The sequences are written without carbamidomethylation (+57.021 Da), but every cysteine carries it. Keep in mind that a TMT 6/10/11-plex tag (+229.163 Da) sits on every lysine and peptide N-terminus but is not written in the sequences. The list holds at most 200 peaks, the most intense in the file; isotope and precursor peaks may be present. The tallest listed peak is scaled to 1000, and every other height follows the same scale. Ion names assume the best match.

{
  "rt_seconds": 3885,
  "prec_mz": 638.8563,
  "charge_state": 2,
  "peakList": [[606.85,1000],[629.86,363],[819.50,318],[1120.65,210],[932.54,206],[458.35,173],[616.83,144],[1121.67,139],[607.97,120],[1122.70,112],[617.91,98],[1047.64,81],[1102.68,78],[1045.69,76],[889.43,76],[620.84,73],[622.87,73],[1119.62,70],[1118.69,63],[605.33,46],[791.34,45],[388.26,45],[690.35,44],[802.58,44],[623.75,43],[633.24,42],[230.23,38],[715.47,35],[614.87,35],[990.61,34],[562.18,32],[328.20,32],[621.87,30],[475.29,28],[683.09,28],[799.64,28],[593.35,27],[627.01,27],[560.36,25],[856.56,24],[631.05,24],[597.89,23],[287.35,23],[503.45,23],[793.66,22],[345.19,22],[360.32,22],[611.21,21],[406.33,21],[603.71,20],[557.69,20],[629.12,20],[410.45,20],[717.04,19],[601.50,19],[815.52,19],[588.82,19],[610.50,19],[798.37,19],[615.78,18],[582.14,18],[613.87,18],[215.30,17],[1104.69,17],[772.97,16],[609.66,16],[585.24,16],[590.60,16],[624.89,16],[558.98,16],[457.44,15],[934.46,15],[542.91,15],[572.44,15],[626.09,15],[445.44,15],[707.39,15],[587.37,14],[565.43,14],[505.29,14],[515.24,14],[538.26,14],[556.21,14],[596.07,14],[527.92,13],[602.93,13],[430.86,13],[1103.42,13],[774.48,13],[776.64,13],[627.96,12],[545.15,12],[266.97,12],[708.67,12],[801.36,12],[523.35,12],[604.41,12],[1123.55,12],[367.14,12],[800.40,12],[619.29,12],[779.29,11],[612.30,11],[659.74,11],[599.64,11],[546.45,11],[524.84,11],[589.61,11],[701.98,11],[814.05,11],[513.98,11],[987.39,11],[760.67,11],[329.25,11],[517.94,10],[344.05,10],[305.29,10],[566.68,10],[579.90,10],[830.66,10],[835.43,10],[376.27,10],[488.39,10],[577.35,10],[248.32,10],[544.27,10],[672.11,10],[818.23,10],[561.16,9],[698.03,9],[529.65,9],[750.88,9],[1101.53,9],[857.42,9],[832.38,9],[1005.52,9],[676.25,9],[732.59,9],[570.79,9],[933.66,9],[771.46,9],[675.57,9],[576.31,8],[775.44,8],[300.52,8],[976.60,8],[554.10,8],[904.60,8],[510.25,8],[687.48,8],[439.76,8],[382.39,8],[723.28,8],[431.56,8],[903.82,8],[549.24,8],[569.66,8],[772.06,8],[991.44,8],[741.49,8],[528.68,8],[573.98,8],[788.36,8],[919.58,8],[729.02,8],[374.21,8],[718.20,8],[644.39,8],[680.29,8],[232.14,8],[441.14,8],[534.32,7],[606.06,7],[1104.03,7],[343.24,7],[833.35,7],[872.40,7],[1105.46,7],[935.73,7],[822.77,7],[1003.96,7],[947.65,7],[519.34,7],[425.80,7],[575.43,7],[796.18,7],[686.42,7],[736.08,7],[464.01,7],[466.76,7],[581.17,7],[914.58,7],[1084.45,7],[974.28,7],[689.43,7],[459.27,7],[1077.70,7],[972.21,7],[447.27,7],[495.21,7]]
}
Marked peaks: 287.35 (b1), 328.20 (y3-NH3), 345.19 (y3), 360.32 (a2), 388.26 (b2), 458.35 (y4), 459.27 (y4+i), 475.29 (b3), 629.86 (parent-H2O²⁺), 633.24 (b5), 690.35 (b6), 715.47 (y7), 802.58 (y8), 819.50 (b7), 889.43 (y9), 932.54 (b8), 933.66 (b8+i), 990.61 (y10), 991.44 (y10+i), 1045.69 (b9), 1102.68 (b10)
Rank 1: GTSSAGEILGR
Match probability: 99%
Modifications: only the fixed ones
Molecular formula: C50[13C]4H94N15[15N]O19
Precursor error: -0.4 ppm
Backbone bonds with an ion: 10 of 10
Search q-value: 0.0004
Residues the ladder does not order: none

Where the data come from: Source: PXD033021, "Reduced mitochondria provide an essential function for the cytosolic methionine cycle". The sample was taken from Paratrimastix pyriformis. The sample: material: cells; tmt channels: differential centrifugation subcellular fractions (LOPIT). Cleavage enzyme: trypsin. Data were collected with CID fragmentation on Orbitrap Fusion. Fragments were measured at unit resolution, so match them within 0.5 m/z.